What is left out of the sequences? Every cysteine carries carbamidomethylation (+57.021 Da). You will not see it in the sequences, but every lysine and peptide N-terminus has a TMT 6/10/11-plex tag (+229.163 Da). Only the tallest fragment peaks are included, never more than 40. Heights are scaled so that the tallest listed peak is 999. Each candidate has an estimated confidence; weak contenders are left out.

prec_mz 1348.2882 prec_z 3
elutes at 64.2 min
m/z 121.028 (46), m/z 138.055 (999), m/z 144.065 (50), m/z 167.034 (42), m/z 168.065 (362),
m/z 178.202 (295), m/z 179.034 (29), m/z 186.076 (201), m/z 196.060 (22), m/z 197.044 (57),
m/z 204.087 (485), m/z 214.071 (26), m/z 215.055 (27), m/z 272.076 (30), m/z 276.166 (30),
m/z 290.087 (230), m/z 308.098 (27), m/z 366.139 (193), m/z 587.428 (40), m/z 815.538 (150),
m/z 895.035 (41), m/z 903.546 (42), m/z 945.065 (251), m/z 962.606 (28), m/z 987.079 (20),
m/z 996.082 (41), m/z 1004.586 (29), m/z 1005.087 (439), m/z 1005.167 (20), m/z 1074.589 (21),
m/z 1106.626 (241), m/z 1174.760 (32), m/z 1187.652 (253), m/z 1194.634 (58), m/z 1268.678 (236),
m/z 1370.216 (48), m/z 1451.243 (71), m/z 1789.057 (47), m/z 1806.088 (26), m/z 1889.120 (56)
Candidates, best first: {"KLDFIVLN(HexNAc4Hex5NeuGc2)ETR": "fairly confident"}
Mods: an N-glycan of composition HexNAc4Hex5NeuGc2 on N8
Elemental formula: C161[13C]8H278N24[15N]2O85
Precursor mass error: -0.3 ppm
Explained intensity: 76%
Backbone bonds with an ion: 5 of 10
From protein: Dipeptidyl peptidase 4 (Dpp4, P28843)
Protein positions: 507-517
Taxon: Mus musculus
Measured neutral mass: 4041.843 Da
Labelled peaks:
138.055  HexNAc fragment
144.065  HexNAc fragment
168.065  HexNAc-2H2O
186.076  HexNAc-H2O
204.087  HexNAc
276.166  y2
290.087  NeuGc-H2O
308.098  NeuGc
366.139  HexHexNAc
587.428  b1
815.538  b3
903.546  Y0^2+
962.606  b4
1005.087  Y1^2+
1106.626  Y2^2+
1174.760  b6
1187.652  Y3^2+
1268.678  Y4^2+
1806.088  Y0

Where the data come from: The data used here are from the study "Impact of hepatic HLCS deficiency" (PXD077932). The specimen is from Mus musculus. Recorded for this sample: run type: fraction series; material: liver; genotype: Hlcs floxed; time: 24 h fasted; tmt mix: eGFP-injected control and iCre-injected Hlcs liver knockout; fraction: 7. Enzyme used for proteolysis: trypsin. These are HCD spectra acquired on Orbitrap Fusion Lumos.